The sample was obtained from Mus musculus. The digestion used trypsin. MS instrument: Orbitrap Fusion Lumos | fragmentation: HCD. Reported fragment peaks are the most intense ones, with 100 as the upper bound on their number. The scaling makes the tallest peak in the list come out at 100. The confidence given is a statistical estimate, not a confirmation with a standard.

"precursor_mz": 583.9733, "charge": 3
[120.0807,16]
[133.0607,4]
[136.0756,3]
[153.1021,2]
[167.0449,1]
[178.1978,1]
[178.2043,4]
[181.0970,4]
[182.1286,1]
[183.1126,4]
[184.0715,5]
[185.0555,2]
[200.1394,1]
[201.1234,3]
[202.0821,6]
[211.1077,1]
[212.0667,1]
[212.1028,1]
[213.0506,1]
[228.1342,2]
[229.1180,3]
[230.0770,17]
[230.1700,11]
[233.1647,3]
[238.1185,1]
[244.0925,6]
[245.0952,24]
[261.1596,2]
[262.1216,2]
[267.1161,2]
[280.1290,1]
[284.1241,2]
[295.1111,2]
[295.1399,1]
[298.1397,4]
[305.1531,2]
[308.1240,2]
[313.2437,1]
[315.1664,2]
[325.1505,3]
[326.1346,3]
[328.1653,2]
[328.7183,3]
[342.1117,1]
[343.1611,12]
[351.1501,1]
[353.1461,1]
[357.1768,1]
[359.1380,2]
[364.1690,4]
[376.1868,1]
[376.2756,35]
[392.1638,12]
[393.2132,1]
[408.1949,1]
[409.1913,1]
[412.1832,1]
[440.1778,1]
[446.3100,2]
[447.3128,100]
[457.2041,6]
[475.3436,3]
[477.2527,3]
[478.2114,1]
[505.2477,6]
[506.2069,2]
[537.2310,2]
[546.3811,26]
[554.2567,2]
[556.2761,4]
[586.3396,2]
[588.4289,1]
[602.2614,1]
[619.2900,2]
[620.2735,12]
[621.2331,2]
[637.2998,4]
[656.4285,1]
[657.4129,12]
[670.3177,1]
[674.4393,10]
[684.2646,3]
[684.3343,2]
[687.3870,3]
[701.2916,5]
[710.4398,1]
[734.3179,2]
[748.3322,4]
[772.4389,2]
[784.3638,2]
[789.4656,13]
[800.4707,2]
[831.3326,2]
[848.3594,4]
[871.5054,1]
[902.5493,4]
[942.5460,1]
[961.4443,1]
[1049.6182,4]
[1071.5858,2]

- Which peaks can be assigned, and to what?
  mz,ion
376.2756,y1 +K[TMT6plex]
447.3128,y2 +A
546.3811,y3 +V
674.4393,y4 +Q
789.4656,y5 +D
902.5493,y6 +L
1049.6182,y7 +F
230.0770,b2 +ND
343.1611,b3 +L
457.2041,b4 +N
554.2567,b5 +P
701.2916,b6 +M[Oxidation]
848.3594,b7 +F
961.4443,b8 +L
656.4285,y4-18
657.4129,y4-17
772.4389,y5-17
212.0667,b2-18
213.0506,b2-17
325.1505,b3-18
326.1346,b3-17
440.1778,b4-17
537.2310,b5-17
684.2646,b6-17
784.3638,b7-64
831.3326,b7-17
202.0821,a2
315.1664,a3
200.1394,internal-LN-28
201.1234,internal-DL-28
212.1028,internal-NP
228.1342,internal-LN
229.1180,internal-DL
233.1647,internal-FL-28
244.0925,internal-DQ
245.0952,internal-PM[Oxidation]
261.1596,internal-FL
267.1161,internal-M[Oxidation]F-28
295.1111,internal-M[Oxidation]F
357.1768,internal-LDQ
359.1380,internal-NPM[Oxidation]
376.1868,internal-FLD
392.1638,internal-PM[Oxidation]F
408.1949,internal-M[Oxidation]FL
505.2477,internal-PM[Oxidation]FL
506.2069,internal-NPM[Oxidation]F
620.2735,internal-PM[Oxidation]FLD
748.3322,internal-PM[Oxidation]FLDQ
120.0807,Imm-F
230.1700,tag ion

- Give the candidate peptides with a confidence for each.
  {"NDLNPM[Oxidation]FLDQVAK[TMT6plex]": "99%"}

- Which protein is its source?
  Phospholipase A-2-activating protein (Plaa, P27612), residues 437 to 449.

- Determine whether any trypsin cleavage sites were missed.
  Count: 0.